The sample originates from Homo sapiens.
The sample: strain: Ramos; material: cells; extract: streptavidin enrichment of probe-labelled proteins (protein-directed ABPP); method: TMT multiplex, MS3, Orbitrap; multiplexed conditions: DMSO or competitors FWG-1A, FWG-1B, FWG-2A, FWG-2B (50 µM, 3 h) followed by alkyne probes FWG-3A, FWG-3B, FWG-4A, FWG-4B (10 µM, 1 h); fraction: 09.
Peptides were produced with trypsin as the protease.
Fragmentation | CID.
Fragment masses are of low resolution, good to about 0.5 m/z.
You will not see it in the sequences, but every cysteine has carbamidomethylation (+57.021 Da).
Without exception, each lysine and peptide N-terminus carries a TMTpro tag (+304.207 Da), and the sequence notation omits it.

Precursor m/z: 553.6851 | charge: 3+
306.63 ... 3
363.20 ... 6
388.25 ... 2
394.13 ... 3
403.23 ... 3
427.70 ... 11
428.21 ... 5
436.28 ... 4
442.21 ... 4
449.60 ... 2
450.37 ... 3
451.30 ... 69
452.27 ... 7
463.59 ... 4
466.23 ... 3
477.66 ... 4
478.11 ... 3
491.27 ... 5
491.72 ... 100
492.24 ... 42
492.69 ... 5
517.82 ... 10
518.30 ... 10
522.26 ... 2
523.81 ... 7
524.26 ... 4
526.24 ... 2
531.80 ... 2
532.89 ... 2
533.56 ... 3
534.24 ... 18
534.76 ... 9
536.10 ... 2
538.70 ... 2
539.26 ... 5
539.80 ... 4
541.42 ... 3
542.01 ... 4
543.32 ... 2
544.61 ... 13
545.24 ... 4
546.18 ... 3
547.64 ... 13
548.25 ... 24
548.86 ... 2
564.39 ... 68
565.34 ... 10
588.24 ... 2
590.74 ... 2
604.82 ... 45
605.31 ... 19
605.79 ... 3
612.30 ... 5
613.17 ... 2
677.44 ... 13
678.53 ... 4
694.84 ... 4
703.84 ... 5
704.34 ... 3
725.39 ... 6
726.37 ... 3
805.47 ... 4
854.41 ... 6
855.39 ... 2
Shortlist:
* HVAIEQLLK (confidence 0.99)
Calculated mass: 1658.0376 Da | Precursor mass error: -2.5 ppm | Precursor neutral mass: 1658.033 Da | Stretches of unproven order: V2-A3
Peak labels: 491.72 = b6 2+ | 451.30 = y1 | 564.39 = y2 | 604.82 = b8 2+ | 548.25 = b7 2+ | 677.44 = y3 | 547.64 = precursor-H2O 3+ | 427.70 = b5 2+ | 565.34 = y2 iso1 | 452.27 = y1 iso1 | 363.20 = b4 2+ | 725.39 = b4 | 854.41 = b5 | 612.30 = b3 | 678.53 = y3 iso1 | 805.47 = y4 | 442.21 = b1 | 403.23 = y4 2+ | 726.37 = b4 iso1 | 855.39 = b5 iso1 | 613.17 = b3 iso1